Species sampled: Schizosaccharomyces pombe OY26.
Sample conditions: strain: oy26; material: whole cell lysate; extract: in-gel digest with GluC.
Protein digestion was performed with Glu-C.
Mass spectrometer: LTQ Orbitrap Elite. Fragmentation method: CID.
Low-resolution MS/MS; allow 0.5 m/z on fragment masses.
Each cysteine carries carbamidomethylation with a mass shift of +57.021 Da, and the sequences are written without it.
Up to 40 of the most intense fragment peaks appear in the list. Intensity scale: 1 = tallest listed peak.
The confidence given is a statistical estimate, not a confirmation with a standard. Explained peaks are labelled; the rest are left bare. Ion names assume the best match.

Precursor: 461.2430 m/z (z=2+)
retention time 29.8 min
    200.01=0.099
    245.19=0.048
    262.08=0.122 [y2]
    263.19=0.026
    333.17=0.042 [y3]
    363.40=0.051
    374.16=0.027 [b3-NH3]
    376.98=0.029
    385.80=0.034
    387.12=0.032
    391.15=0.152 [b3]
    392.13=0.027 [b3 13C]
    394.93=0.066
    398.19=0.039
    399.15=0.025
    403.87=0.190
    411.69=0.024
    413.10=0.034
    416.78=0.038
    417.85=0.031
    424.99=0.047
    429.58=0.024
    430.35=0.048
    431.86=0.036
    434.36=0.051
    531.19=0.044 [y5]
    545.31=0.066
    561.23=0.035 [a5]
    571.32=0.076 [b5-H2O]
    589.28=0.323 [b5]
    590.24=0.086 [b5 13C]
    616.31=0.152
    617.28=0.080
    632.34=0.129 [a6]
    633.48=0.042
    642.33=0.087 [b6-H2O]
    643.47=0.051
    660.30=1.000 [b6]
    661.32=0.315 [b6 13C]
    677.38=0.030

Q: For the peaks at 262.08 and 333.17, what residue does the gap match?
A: A difference of 71.09 is observed; it matches alanine (A), residue mass 71.04.

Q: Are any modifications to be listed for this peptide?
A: No.

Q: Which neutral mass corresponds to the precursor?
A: M = (m/z − 1.00728) × 2 = 920.471 Da.

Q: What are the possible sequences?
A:
1. RYAPTAKD [firm]